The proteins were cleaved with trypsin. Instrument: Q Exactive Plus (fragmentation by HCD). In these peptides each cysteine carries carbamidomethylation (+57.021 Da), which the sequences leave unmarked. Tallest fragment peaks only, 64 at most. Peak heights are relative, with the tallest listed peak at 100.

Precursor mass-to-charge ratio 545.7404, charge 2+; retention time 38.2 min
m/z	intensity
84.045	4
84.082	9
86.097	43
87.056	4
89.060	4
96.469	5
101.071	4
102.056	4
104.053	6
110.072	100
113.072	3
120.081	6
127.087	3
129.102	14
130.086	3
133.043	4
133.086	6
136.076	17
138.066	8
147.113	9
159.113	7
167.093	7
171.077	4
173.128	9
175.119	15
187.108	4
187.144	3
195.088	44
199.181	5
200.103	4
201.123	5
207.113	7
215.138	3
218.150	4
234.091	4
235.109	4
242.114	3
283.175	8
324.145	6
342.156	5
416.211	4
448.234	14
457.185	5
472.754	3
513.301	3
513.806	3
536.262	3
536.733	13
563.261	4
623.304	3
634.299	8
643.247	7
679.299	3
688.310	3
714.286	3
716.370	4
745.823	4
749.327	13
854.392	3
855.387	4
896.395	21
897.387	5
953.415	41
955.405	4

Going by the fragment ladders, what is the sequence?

Precursor m/z 545.7404, charge 2+, neutral mass 1089.466 Da.

y fragments, read from the C-terminus, starting with one water and one proton (19.018):
y1 175.119: +156.101 = R
y ion 448.234: +273.115 = maybe C(+57.02) + L/I, or S + W; order not shown
y ion 563.261: +115.027 = D
y ion 634.299: +71.038 = A
y ion 749.327: +115.028 = D
y ion 896.395: +147.068 = F
y ion 953.415: +57.020 = G
Subtract the last y ion from the whole peptide (MH+): 137.06 = H

b ions: N-terminus first, starting mass one proton (1.007):
b2 195.088: +194.081 = maybe G + H; order not shown
b3 342.156: +147.068 = F
b4 457.185: +115.029 = D
b ion 643.247: +186.062 = maybe W, or A + D, or E + G; order not shown
b ion 714.286: +71.039 = A
Remainder from the last b ion to MH+ minus water: 358.18 = residues not identified by this step

From b 714.286, y 175.119 and the neutral mass: 202.08 = maybe A + M, or D + S, or T + T; order not shown

Sequence with mass gaps: HGFDADA[gap 202.08]R.

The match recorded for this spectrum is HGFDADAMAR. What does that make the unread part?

MA weighs 202.078, for the gap of 202.08.
Total: 1089.466 Da calculated, 1089.466 Da from the precursor.

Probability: 99%
Fragment annotation: 110.072 imm(H); 195.088 b2; 953.415 y9; 896.395 y8; 175.119 y1; 448.234 y4; 536.733 p-H2O^2; 749.327 y7; 634.299 y6; 643.247 b6; 167.093 a2; 324.145 b3-H2O; 104.053 imm(M); 120.081 imm(F); 457.185 b4; 342.156 b3; 563.261 y5; 714.286 b7